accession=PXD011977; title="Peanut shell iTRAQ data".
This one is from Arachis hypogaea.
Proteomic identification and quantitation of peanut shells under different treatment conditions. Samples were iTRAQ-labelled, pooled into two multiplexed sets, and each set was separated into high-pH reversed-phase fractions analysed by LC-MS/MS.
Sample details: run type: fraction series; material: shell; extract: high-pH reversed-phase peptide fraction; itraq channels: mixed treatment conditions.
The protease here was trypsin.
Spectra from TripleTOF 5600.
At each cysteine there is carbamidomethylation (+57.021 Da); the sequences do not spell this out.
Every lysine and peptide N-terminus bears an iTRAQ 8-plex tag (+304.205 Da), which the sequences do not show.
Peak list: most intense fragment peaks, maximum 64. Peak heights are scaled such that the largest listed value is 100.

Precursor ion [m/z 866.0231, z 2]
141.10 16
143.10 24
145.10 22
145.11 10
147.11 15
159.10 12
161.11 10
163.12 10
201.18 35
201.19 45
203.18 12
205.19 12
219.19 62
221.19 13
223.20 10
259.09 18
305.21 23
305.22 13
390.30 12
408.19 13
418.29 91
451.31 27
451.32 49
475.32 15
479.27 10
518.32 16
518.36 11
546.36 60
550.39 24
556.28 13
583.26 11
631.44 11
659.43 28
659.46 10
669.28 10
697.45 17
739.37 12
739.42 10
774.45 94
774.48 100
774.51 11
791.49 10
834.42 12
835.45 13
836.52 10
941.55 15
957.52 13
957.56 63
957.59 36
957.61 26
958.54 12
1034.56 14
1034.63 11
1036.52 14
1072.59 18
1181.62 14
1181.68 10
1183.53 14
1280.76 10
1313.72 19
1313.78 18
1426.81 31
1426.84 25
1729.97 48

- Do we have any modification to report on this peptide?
  No, none to report.

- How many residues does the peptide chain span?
  10 residues long.

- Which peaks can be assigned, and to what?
  m/z 451.32: y(1)
m/z 550.39: y(2)
m/z 697.45: y(3)
m/z 957.56: y(5)
m/z 1072.59: y(6)
m/z 1313.72: y(9)
m/z 418.29: b(1)
m/z 475.32: b(2)
m/z 546.36: b(3)
m/z 659.43: b(4)
m/z 774.48: b(5)
m/z 390.30: a(1)
m/z 518.36: a(3)
m/z 631.44: a(4)
m/z 408.19: internal PYF
m/z 305.21: tag ion

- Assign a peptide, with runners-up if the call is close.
  LGAIDPYFVK 0.99

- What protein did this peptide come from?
  UDP-arabinopyranose mutase (Ahy_A05g024137, A0A445D5H5), residues 325 to 334.

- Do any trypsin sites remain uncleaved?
  The peptide contains none.

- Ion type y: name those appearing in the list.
  y1, y2, y3, y5, y6 and y9.